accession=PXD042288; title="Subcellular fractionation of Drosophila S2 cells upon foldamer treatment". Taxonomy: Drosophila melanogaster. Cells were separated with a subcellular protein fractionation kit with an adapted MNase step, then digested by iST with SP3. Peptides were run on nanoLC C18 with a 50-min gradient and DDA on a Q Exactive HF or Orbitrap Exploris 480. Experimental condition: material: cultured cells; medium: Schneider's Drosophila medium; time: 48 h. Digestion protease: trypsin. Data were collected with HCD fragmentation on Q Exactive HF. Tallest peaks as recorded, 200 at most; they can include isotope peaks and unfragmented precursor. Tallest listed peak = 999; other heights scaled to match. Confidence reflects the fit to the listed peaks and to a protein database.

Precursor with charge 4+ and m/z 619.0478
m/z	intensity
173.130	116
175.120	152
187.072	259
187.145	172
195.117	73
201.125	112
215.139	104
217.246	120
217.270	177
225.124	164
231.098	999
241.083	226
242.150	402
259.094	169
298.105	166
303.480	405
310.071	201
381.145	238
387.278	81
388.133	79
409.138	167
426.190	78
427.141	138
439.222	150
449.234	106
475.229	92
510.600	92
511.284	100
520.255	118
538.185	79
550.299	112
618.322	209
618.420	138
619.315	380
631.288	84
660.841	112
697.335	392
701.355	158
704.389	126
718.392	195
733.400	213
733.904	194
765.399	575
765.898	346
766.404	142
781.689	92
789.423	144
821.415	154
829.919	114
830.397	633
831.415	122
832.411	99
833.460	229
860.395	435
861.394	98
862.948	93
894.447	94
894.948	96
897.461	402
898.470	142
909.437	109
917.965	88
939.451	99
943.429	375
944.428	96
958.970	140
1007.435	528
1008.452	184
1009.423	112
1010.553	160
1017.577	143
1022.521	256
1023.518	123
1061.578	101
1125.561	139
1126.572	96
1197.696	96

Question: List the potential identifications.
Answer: LQEGEEEEPLGHDLPEHM(ox)LVR (99%)

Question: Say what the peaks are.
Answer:
- y13^2, 765.399
- b2, 242.150
- y7, 897.461
- y13^2 13C, 765.898
- y7-CH4SO, 833.460
- y13-CH4SO^2, 733.400
- y13-CH4SO^2 13C, 733.904
- b2-NH3, 225.124
- y8, 1010.553
- y14-NH3^2, 821.415
- y1, 175.120
- y7 13C, 898.470
- y13^2 13C2, 766.404
- y16^2, 958.970
- y9, 1125.561
- int. PLGHD, 520.255
- y14^2, 829.919
- y7^2, 449.234
- y9-CH4SO, 1061.578
- y9 13C, 1126.572
- y15^2 13C, 894.948
- y15^2, 894.447
- y13^3, 510.600
- y3, 387.278
- int. EEE, 388.133

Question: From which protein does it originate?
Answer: RH02355p (CG31037, Q6NNE1), residues 167 to 187 (other genes whose proteins hold it: 1).

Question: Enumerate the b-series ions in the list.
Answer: b2.